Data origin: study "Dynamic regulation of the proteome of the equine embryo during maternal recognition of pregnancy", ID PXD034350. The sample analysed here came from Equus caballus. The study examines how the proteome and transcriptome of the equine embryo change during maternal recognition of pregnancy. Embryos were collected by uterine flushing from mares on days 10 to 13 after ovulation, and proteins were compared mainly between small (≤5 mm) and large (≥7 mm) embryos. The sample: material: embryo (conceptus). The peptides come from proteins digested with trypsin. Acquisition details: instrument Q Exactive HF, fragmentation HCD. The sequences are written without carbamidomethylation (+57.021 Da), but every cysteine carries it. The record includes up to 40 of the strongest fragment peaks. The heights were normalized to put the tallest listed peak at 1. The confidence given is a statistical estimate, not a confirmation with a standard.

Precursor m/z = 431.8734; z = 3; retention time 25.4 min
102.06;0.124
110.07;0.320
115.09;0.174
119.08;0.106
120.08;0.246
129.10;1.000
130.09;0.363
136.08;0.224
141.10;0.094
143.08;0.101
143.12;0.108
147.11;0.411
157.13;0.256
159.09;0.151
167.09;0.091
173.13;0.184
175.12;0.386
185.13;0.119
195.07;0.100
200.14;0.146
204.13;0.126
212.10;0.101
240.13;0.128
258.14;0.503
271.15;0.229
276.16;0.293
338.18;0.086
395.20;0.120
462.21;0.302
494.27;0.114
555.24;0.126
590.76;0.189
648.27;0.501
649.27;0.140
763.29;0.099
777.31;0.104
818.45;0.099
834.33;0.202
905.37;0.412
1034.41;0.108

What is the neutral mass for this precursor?
1292.598 Da, the result of (m/z minus 1.00728) times 3.

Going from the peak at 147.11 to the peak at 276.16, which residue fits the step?
Spacing 129.05 -> glutamate (E), residue mass 129.04.

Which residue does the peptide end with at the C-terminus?
K, that is, lysine.

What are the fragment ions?
y1 147.11
y2 276.16
y7 2+ 462.21
y9 2+ 555.24
y10 2+ 590.76
b2 185.13
y1-H2O 129.10
y1-NH3 130.09
y2-H2O 258.14
a2 157.13
E immonium 102.06
F immonium 120.08

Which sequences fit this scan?
IAADFRDNDEK
Certainty: 99%

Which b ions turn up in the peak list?
b2.